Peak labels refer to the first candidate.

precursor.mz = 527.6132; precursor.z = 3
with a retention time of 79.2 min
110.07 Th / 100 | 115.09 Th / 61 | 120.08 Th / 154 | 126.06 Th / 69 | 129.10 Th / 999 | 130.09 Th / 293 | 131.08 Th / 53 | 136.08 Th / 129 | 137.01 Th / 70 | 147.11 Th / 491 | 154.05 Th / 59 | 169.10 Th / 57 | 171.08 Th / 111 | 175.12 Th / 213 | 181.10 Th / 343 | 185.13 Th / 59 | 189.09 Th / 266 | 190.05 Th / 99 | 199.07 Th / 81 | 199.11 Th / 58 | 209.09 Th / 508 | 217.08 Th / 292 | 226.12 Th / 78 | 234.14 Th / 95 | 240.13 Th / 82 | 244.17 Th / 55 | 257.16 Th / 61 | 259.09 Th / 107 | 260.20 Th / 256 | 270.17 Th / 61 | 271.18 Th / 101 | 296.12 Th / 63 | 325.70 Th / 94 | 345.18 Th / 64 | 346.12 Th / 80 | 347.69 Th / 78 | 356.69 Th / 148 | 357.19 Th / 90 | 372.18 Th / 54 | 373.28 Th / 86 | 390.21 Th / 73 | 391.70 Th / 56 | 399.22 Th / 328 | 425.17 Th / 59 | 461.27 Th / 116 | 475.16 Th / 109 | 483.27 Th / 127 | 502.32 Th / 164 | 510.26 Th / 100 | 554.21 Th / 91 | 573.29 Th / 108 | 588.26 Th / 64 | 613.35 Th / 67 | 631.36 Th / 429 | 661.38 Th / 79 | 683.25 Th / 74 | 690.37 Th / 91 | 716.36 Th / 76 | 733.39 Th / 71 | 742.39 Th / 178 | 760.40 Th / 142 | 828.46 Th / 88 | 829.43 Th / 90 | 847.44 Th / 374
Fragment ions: 147.11 [y1], 234.14 [y2], 510.26 [y4], 733.39 [y12^2], 345.18 [b3], 716.36 [b6], 829.43 [b7], 129.10 [y1-H2O], 130.09 [y1-NH3], 226.12 [b2-H2O], 120.08 [imm. F]
Rank 1: N(deam)KTKENILEEFSK, probability 0.80; else NKTKEN(deam)ILEEFSK, probability 0.15
Neutral mass: 1579.818 Da

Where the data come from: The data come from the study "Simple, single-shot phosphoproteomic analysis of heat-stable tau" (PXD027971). Species listed for the study: Macaca mulatta and Rattus norvegicus. Sample details: material: dorsolateral prefrontal cortex; time: 19.5 years of age; age group: aged, low tau phosphorylation; extract: heat-stable fraction, total lysate (unenriched). The peptides result from digestion with trypsin. Spectrometer: Q Exactive.